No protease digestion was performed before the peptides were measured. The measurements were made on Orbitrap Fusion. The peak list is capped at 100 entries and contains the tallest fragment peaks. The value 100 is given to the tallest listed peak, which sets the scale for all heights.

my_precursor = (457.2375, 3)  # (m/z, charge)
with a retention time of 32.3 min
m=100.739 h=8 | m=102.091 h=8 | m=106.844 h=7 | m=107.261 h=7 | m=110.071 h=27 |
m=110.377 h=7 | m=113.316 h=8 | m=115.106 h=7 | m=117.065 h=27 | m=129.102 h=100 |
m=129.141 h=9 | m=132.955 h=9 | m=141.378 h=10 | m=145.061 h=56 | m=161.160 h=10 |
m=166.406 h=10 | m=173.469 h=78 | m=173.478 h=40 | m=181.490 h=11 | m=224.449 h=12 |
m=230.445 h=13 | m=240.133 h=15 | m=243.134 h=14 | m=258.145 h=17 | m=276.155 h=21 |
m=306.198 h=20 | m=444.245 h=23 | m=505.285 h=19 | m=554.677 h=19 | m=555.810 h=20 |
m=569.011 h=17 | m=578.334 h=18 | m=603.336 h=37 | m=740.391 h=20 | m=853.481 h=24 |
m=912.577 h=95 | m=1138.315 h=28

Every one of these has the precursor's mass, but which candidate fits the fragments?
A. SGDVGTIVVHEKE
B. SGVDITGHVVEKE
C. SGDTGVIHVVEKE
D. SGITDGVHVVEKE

Pick C, SGDTGVIHVVEKE.

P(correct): 99%
Fragment assignments: 145.06 b2+; 603.34 y5+; 110.07 imm(H); 117.07 a2+; 853.48 y7+; 276.16 y2+; 740.39 y6+; 555.81 y10++; 505.29 y9++; 258.15 y2-H2O+